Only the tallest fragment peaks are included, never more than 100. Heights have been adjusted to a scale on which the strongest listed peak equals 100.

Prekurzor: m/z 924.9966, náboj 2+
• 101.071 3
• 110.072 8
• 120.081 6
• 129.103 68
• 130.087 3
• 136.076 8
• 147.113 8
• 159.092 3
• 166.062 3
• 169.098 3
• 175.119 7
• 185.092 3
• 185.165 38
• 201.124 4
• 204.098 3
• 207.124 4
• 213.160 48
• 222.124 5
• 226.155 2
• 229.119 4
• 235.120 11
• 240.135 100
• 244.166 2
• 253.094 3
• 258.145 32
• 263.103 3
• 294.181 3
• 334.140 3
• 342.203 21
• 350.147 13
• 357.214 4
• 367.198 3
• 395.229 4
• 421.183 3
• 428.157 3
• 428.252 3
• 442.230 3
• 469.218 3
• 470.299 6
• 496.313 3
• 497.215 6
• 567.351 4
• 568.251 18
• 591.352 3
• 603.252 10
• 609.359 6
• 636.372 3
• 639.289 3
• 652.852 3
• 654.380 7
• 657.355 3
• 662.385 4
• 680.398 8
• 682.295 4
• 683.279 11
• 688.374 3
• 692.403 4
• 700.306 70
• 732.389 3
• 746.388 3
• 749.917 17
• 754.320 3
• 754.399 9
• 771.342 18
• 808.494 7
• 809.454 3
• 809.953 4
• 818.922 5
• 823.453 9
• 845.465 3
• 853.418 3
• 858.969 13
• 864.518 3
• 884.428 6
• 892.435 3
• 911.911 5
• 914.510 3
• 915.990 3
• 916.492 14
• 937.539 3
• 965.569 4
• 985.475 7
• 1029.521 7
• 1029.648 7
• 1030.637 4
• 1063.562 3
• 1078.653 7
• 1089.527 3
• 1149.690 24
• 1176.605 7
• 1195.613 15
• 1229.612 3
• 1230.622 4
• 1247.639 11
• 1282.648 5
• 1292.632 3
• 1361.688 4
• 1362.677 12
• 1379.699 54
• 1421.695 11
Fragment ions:
204.098: y2
603.252: y5
700.306: y6
771.342: y7
884.428: y8
985.475: y9
1195.613: y11
1282.648: y12
1379.699: y13
754.399: y14^2+
818.922: y15^2+
213.160: b2
342.203: b3
470.299: b4
567.351: b5
654.380: b6
864.518: b8
965.569: b9
1078.653: b10
1149.690: b11
692.403: b13^2+
749.917: b14^2+
823.453: b15^2+
858.969: b16^2+
334.140: y3-17
682.295: y6-18
683.279: y6-17
754.320: y7-17
1361.688: y13-18
1362.677: y13-17
636.372: b6-18
185.165: a2
915.990: p-18^2+
916.492: p-17^2+
169.098: internal AP
185.092: internal PS
201.124: internal VE-28
207.124: internal PH-28
226.155: internal KP
229.119: internal VE
235.120: internal PH
240.135: internal EK-18
253.094: internal HD
258.145: internal EK
263.103: internal DF
350.147: internal PHD
357.214: internal VEK
395.229: internal PSPL
421.183: internal APHD
442.230: internal EKPS
496.313: internal PLTLA
497.215: internal PHDF
568.251: internal PHDFA
609.359: internal PSPLTL
110.072: Imm-H
120.081: Imm-F
Top candidate: LVEKPSPLTLAPHDFAN [99%]
Elemental formula: C85H133N21O25
Calculated mass: 1847.9781 Da
Precursor error: +0.3 ppm
Protein match: Coatomer subunit beta (COPB1, P53618)
Position in protein: 768-784
Species: Homo sapiens
Measured neutral mass: 1847.979 Da
Order taken from the database: L1-V2, P7-L8

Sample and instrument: The biological source of the sample is Homo sapiens. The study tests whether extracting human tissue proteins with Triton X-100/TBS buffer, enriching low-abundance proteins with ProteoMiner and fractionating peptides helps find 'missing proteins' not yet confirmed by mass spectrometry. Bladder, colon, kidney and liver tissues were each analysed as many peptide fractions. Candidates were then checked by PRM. Sample conditions: material: bladder tissue; method: LC-MS/MS, Q Exactive HF. Fragmentation method: HCD.